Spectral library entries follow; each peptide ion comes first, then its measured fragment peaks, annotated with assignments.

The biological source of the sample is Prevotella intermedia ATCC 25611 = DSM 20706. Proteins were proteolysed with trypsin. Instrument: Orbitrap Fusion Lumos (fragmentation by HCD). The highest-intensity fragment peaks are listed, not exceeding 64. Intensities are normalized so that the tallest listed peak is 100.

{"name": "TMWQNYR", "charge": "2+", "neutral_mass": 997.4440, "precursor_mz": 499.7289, "masses": [766.362, 157.097, 205.100, 86.096, 580.283, 159.091, 129.102, 407.731, 677.396, 110.071, 175.119, 452.225, 548.354, 136.075, 233.095, 84.080, 169.133, 755.313, 120.080, 101.070, 563.257, 178.246, 286.151, 170.060, 104.053, 324.130, 371.239, 897.405, 749.339, 199.180, 774.399, 289.162, 383.685, 130.086, 147.113, 419.741, 491.759, 217.136, 242.150, 185.165, 269.124, 375.173, 366.658, 178.237, 601.363, 258.127, 241.367, 113.071, 275.116, 96.341, 370.171, 130.616, 102.054, 668.246, 147.727, 155.117, 85.151, 262.140, 241.439, 710.528, 183.114, 240.098, 452.193, 695.223], "heights": [100, 62, 52, 34, 32, 28, 22, 21, 19, 19, 18, 16, 13, 12, 12, 12, 10, 10, 10, 9, 9, 9, 9, 9, 8, 8, 8, 7, 7, 7, 7, 7, 6, 6, 6, 6, 6, 6, 6, 6, 6, 6, 6, 5, 4, 4, 4, 4, 4, 4, 4, 4, 4, 4, 4, 4, 4, 4, 4, 4, 4, 4, 3, 3], "ion": ["y5", "", "a2", "", "y4", "imm W", "", "", "", "", "y1", "y3", "", "imm Y", "b2", "", "", "", "", "imm Q", "y4-NH3", "", "", "", "imm M", "", "", "y6", "y5-NH3", "", "", "", "y5++", "", "", "", "", "", "", "", "", "y5-NH3++", "", "", "", "", "", "", "", "", "", "", "", "", "", "", "", "", "", "", "", "", "", ""]}
Estimated confidence: near certain, 99%

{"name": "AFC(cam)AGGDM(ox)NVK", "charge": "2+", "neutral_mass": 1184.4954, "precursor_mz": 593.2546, "masses": [736.329, 120.081, 191.118, 133.043, 807.366, 856.364, 672.331, 743.368, 204.080, 1003.432, 157.097, 185.092, 219.113, 967.396, 379.144, 550.748, 693.302, 288.135, 855.376, 332.161, 903.398, 692.315, 1002.446, 232.075, 129.102, 550.254, 679.308, 147.113, 484.704, 507.259, 217.134, 417.257, 283.144, 502.223, 484.203, 501.727, 314.150, 245.129, 418.240, 165.102, 303.215, 875.342, 475.696, 359.172, 185.165, 130.086, 475.197, 465.228, 443.262, 486.205, 236.139, 308.107, 467.230, 289.097, 141.066, 532.284, 585.758, 728.269, 563.229, 351.148, 562.280, 533.270, 136.076, 187.054], "heights": [100, 91, 90, 85, 70, 53, 47, 40, 39, 38, 37, 37, 36, 34, 34, 34, 32, 32, 30, 29, 26, 23, 23, 20, 20, 19, 18, 16, 15, 15, 15, 15, 14, 12, 11, 11, 11, 11, 10, 9, 9, 9, 9, 8, 8, 8, 7, 7, 7, 7, 7, 7, 7, 6, 6, 6, 6, 6, 6, 6, 6, 5, 5, 5], "ion": ["y7", "imm F", "a2", "imm C(cam)", "y8", "", "y7-CH4SO", "y8-CH4SO", "", "", "", "", "b2", "y9", "b3", "", "", "", "", "", "y9-CH4SO", "", "", "", "y1-H2O", "", "y6", "y1", "", "y4", "", "", "", "", "y9++", "", "", "", "", "", "", "", "y9-H2O++ isotope", "", "", "y1-NH3", "y9-H2O++", "", "y4-CH4SO", "", "", "", "", "int. C(cam)AG", "", "", "", "", "", "a3", "", "", "", ""]}
Estimated confidence: near certain, 99%